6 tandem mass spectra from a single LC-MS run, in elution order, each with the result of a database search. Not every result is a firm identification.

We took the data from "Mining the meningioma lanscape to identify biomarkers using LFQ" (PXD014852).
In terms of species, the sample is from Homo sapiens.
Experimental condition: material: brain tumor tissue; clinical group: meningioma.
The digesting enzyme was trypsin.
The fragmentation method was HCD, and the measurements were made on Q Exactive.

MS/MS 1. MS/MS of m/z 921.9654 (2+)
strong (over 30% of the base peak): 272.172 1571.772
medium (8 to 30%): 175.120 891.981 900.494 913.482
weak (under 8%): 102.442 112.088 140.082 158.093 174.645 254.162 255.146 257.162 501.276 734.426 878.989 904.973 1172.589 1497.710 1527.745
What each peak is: 175.120 (y1); 272.172 (y2); 1571.772 (b13); 158.093 (y1-17); 254.162 (y2-18); 255.146 (y2-17); 257.162 (a2); 112.088 (imm R-17)
Top candidate: (cam)-NIDRTELQTITNDPR
Confidence: 0.30

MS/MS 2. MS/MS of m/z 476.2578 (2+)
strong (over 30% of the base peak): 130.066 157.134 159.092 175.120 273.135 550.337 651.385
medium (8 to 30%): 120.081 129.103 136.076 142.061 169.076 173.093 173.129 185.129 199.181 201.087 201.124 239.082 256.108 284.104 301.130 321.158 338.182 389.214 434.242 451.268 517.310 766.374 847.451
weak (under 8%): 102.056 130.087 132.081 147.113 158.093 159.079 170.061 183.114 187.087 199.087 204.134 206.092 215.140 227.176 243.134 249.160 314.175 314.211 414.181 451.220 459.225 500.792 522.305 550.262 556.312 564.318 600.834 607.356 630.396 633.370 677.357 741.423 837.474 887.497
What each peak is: 175.120 (y1); 338.182 (y2); 451.268 (y3); 550.337 (y4); 651.385 (y5); 301.130 (b2); 158.093 (y1-17); 321.158 (y2-17); 434.242 (y3-17); 633.370 (y5-18); 284.104 (b2-17); 273.135 (a2); 173.129 (int(TV-28)); 183.114 (int(TV-18)); 201.124 (int(TV)); 314.211 (int(TVL)); 136.076 (imm Y); 159.092 (imm W)
Top candidate: NWTVLYR
Confidence: 0.99
Molecular formula: C45H66N12O11 | From protein: Large ribosomal subunit protein eL24 (RPL24, P83731) | Cleavage: one end was not made by the enzyme

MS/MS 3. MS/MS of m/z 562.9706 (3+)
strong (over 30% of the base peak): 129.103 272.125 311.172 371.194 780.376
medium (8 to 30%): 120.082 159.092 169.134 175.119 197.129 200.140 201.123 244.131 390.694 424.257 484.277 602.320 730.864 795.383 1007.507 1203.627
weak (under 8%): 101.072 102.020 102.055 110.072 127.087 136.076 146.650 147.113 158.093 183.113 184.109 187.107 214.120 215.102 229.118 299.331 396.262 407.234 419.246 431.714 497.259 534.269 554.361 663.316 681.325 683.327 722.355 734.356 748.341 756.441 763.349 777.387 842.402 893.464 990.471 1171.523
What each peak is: 175.119 (y1); 497.259 (y4); 683.327 (y6); 780.376 (y7); 390.694 (y7^2+); 893.464 (y8); 1007.507 (y9); 1203.627 (y11); 602.320 (y11^2+); 272.125 (b2); 371.194 (b3); 484.277 (b4); 158.093 (y1-17); 763.349 (y7-17); 990.471 (y9-17); 129.103 (a1); 244.131 (a2); 169.134 (int(PV-28)); 187.107 (int(DV-28)); 197.129 (int(PV)); 214.120 (int(VN)); 215.102 (int(DV)); 311.172 (int(PVN)); 424.257 (int(IPVN)); 101.072 (imm Q); 102.055 (imm E); 110.072 (imm H)
Top candidate: (cam)-VDVIPVNLPGEHGQR
Confidence: 0.70

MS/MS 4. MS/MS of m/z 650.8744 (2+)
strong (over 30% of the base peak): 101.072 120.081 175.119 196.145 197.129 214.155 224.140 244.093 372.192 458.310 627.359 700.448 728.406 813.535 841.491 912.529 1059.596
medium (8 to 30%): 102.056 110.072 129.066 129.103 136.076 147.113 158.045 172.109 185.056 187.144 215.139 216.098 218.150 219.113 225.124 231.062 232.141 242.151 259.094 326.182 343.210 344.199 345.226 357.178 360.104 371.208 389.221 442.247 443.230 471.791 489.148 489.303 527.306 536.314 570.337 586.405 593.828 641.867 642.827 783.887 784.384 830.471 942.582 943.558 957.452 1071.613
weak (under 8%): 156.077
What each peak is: 175.119 (y1); 343.210 (y3); 570.337 (y5); 627.359 (y6); 728.406 (y7); 841.491 (y8); 912.529 (y9); 1059.596 (y10); 242.151 (b2); 389.221 (b3); 830.471 (b8); 326.182 (y3-17); 224.140 (b2-18); 225.124 (b2-17); 371.208 (b3-18); 372.192 (b3-17); 442.247 (b4-18); 443.230 (b4-17); 101.072 (a1); 214.155 (a2); 641.867 (precursor-18^2+); 187.144 (int(LT-28)); 197.129 (int(LT-18)); 215.139 (int(LT)); 219.113 (int(FA)); 120.081 (imm F)
Top candidate: QLFALTGVQPAR
Confidence: 0.99
Molecular formula: C59H97N17O16 | From protein: Ubiquitin carboxyl-terminal hydrolase 14 (USP14, P54578) | Cleavage: one end was not made by the enzyme

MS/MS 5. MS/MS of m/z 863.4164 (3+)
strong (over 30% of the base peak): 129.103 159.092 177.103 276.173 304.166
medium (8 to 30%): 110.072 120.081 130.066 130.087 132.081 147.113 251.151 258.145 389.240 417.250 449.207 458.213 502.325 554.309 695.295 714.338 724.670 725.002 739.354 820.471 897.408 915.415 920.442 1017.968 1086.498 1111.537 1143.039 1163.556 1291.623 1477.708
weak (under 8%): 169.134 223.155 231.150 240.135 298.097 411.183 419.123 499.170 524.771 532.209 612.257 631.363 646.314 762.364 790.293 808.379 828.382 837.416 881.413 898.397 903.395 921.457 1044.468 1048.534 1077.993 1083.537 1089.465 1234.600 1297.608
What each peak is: 147.113 (y1); 389.240 (y3); 502.325 (y4); 631.363 (y5); 920.442 (y7); 1048.534 (y8); 524.771 (y8^2+); 1163.556 (y9); 1234.600 (y10); 1291.623 (y11); 646.314 (y11^2+); 1477.708 (y12); 739.354 (y12^2+); 837.416 (y14^2+); 1017.968 (y17^2+); 1086.498 (y18^2+); 724.670 (y18^3+); 1143.039 (y19^2+); 762.364 (y19^3+); 304.166 (b2); 417.250 (b3); 554.309 (b4); 714.338 (b5); 828.382 (b6); 915.415 (b7); 458.213 (b7^2+); 1111.537 (b9); 1297.608 (b10); 129.103 (y1-18); 130.087 (y1-17); 258.145 (y2-18); 1077.993 (y18-17^2+); 897.408 (b7-18); 898.397 (b7-17); 449.207 (b7-18^2+); 177.103 (a1); 276.173 (a2); 1083.537 (a9); 223.155 (int(IH-28)); 251.151 (int(IH)); 298.097 (int(HC(cam))); 411.183 (int(IHC(cam))); 419.123 (int(C(cam)EE)); 499.170 (int(HC(cam)NS)); 532.209 (int(C(cam)EEL)); 110.072 (imm H); 120.081 (imm F); 159.092 (imm W); 725.002 (y18^3+ 13C)
Top candidate: (cam)-FVIHC(cam)NSPVWGADKC(cam)EELLEK
Confidence: 0.70

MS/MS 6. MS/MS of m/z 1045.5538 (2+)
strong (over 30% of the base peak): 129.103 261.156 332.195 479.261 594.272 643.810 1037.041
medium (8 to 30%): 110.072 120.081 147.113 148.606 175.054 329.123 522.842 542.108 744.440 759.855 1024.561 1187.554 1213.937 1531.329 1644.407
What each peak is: 147.113 (y1); 261.156 (y2); 332.195 (y3); 479.261 (y4); 744.440 (y13^2+); 175.054 (b1); 1187.554 (b10); 594.272 (b10^2+); 643.810 (b11^2+); 129.103 (y1-18); 1037.041 (precursor-17^2+); 120.081 (imm F)
Top candidate: (carb)-MLAEDELRDAVLLVFANK
Confidence: 0.35